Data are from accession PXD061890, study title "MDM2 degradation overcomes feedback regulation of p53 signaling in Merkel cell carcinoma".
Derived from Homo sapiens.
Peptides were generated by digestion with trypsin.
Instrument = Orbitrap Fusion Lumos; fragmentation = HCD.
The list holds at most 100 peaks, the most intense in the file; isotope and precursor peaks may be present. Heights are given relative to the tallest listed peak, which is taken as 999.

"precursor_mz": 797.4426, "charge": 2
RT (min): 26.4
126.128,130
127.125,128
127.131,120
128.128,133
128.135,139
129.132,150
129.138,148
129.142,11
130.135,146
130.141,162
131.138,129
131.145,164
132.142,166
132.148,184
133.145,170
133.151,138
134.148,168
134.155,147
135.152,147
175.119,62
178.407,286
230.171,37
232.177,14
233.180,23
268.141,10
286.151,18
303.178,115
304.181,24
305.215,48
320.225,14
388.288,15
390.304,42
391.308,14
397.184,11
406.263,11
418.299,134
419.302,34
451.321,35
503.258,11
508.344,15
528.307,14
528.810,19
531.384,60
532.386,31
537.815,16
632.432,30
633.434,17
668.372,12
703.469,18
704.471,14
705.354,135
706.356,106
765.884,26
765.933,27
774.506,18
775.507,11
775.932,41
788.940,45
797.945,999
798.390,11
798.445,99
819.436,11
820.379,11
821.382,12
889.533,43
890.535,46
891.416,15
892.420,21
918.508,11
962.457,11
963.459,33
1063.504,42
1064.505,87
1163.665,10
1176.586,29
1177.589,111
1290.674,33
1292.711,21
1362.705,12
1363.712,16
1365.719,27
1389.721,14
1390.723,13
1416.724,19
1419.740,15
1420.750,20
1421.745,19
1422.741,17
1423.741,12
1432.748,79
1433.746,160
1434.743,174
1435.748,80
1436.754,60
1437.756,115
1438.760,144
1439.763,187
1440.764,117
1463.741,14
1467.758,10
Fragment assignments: 175.119: y1+ +R | 303.178: y2+ +Q | 503.258: y4+ +AE | 705.354: y6+ +TT | 820.379: y7+ +D | 891.416: y8+ +A | 962.457: y9+ +A | 1063.504: y10+ +T | 1176.586: y11+ +I | 418.299: b1+ +[+304.2071]-L | 531.384: b2+ +I | 632.432: b3+ +T | 703.469: b4+ +A | 774.506: b5+ +A | 889.533: b6+ +D | 286.151: y2-NH3+ | 390.304: a1+ | 305.215: cleaved tag | 126.128: tag reporter | 127.125: tag reporter | 127.131: tag reporter | 128.128: tag reporter | 128.135: tag reporter | 129.132: tag reporter | 129.138: tag reporter | 129.142: tag reporter | 130.135: tag reporter | 130.141: tag reporter | 131.138: tag reporter | 131.145: tag reporter | 132.142: tag reporter | 132.148: tag reporter | 133.145: tag reporter | 133.151: tag reporter | 134.148: tag reporter | 134.155: tag reporter | 135.152: tag reporter | 304.181: y2+ 13C | 391.308: a1+ 13C | 419.302: b1+ 13C | 532.386: b2+ 13C | 633.434: b3+ 13C | 704.471: b4+ 13C | 706.356: y6+ 13C | 775.507: b5+ 13C | 890.535: b6+ 13C
Top candidate: [+304.2071]-LITAADTTAEQR
Estimated probability: 0.99
Close rivals: -
Modified residues: a TMTpro tag on the N-terminus
Theoretical neutral mass: 1592.8694 Da
Error: +0.8 ppm
Share of listed intensity explained: 53%
Bonds covered: 9 of 11
Protein match: DNA methyltransferase 1-associated protein 1 (DMAP1, Q9NPF5)
Position in protein: 271-282
Taxon: Homo sapiens
Neutral mass: 1592.871 Da
Order taken from the database: A9-E10